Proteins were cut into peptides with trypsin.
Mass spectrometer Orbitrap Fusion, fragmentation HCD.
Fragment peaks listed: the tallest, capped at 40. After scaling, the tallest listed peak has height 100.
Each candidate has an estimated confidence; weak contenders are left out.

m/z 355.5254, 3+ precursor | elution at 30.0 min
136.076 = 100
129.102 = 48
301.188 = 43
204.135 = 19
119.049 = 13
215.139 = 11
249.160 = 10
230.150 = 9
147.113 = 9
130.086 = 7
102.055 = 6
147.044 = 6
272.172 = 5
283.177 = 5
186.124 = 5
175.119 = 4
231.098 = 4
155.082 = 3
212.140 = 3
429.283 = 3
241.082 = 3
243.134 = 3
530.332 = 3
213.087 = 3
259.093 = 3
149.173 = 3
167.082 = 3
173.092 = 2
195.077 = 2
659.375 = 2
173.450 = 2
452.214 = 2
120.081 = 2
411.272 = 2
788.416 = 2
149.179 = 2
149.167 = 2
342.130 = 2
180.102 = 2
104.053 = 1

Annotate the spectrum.
136.08 -> imm(Y), 129.10 -> y1-H2O, 301.19 -> y3, 204.14 -> y2, 215.14 -> int LE-CO, 249.16 -> a2, 230.15 -> int TK, 147.11 -> y1, 130.09 -> y1-NH3, 102.06 -> imm(E), 283.18 -> y3-H2O, 186.12 -> y2-H2O, 231.10 -> int ET, 155.08 -> int PG, 212.14 -> int TK-H2O, 429.28 -> y4, 241.08 -> int EE-H2O, 243.13 -> int LE, 530.33 -> y5, 213.09 -> int ET-H2O, 259.09 -> int EE, 659.38 -> y6, 411.27 -> y4-H2O, 788.42 -> y7

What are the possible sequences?
YLEETKPGK (confidence 99%)